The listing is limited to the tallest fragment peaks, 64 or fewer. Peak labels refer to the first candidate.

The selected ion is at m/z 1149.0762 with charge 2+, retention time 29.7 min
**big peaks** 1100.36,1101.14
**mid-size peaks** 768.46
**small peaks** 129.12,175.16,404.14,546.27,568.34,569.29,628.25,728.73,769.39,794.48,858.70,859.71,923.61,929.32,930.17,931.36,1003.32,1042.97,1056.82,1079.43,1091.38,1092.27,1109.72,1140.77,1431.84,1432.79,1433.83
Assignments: 1100.36 parent-98(2+), 768.46 b7-98, 1091.38 y19(2+), 769.39 b7-98 isotope, 568.34 y5, 1431.84 y13, 1432.79 y13 isotope, 628.25 b5, 569.29 y5 isotope, 175.16 y1, 794.48 y7
Candidate: DQLRDAS[+79.9663]PPPAFKPEPPKAR (prob. 85%)
Mods: phosphorylation on S7 | Mass error: +0.6 ppm | Backbone bonds with an ion: 6 of 19 | Protein: Tight junction protein 2 (Tjp2, Q9Z0U1) | Protein positions: 962-981 | Observed mass: 2296.138 Da

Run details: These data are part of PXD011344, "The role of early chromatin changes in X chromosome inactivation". The sample is from Mus musculus. Experimental condition: strain: TX1072 female embryonic stem cell line or derived clone; material: embryonic stem cell nuclear extract; extract: anti-FLAG immunoprecipitation, on-bead digest. Proteolytic enzyme: trypsin. Note that the data were acquired on Orbitrap Fusion with HCD fragmentation. MS2 resolution: low (0.5 m/z tolerance).